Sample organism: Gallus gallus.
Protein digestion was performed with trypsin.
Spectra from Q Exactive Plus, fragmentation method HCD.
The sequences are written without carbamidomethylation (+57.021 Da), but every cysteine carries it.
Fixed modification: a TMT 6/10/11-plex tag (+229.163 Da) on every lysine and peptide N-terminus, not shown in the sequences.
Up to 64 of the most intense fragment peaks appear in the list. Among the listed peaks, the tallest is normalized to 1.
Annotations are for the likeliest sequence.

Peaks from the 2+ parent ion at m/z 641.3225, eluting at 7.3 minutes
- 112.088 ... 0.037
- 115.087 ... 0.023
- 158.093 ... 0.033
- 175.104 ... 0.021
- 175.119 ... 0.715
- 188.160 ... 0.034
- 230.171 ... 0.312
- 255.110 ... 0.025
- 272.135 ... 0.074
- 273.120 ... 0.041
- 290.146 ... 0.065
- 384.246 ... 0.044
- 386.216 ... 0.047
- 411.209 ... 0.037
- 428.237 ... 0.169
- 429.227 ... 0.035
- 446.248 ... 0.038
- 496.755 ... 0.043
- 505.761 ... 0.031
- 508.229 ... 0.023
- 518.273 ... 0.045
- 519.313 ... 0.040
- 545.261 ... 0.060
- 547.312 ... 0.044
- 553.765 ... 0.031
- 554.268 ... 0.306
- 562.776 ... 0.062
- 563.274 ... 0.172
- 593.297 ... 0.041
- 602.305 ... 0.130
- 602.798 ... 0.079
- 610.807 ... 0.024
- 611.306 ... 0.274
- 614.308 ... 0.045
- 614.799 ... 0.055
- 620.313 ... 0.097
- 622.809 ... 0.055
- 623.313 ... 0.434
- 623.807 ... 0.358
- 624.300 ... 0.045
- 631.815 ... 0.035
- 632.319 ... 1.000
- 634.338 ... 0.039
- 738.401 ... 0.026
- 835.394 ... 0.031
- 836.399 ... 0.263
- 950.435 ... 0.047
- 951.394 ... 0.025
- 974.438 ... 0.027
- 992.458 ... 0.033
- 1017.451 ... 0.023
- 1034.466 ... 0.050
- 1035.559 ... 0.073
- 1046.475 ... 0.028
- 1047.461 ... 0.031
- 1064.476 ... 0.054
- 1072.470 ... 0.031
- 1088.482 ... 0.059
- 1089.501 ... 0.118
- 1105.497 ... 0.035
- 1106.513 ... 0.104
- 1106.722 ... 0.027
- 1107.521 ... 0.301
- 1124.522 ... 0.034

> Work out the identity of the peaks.
* 175.119 = y1
* 290.146 = y2
* 446.248 = y3
* 384.246 = b2
* 547.312 = b3
* 634.338 = b4
* 836.399 = b6
* 496.755 = b7++
* 1107.521 = b8
* 554.268 = b8++
* 158.093 = y1-NH3
* 272.135 = y2-H2O
* 273.120 = y2-NH3
* 428.237 = y3-H2O
* 545.261 = b8-H2O++
* 519.313 = a3
* 632.319 = precursor-H2O++
* 112.088 = Imm-R-NH3
* 230.171 = whole tag

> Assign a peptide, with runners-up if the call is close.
{"PGYSSDRDR": "highly likely, 95%"}

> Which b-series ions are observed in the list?
b2, b3, b4, b6, b7 and b8.

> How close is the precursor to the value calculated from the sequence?
The m/z should be 641.3229 in theory, so the error is -0.6 ppm.